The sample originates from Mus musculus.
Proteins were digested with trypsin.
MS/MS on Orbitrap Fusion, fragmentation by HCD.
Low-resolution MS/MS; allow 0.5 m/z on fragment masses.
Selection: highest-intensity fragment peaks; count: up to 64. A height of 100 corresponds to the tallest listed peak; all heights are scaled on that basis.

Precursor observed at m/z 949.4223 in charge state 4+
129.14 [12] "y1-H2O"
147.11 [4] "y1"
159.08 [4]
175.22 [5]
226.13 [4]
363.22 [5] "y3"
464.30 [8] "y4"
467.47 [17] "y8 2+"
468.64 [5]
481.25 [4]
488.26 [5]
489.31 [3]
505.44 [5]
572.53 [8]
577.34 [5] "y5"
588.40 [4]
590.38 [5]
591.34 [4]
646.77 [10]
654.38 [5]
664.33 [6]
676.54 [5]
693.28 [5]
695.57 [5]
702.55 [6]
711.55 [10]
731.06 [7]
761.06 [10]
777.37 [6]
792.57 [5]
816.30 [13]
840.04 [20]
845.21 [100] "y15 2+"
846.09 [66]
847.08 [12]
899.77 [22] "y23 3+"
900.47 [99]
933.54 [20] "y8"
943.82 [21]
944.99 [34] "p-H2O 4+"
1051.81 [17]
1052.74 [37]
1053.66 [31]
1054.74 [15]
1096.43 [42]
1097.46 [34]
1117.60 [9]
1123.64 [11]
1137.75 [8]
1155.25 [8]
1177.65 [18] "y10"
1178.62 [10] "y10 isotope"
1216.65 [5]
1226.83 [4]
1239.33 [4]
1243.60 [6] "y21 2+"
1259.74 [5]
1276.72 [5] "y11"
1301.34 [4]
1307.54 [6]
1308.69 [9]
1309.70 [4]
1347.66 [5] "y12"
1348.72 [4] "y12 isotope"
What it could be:
- CPECGQHLDDPNLKYQQHPEDAVDEPQMLTSEK	highly likely
Modified residues: none | Theoretical neutral mass: 3793.6658 Da | Matched intensity: 31% | Backbone bonds with an ion: 11 of 32 | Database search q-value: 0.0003 | Protein: DNA (cytosine-5)-methyltransferase 1 (Dnmt1, P13864) | Residues: 359-391 | Taxon: Mus musculus | Residues whose order the peaks leave open: C1-D10, P11-N12, L13-H18, P19-D21, D24-E25, P26-M28, S31-E32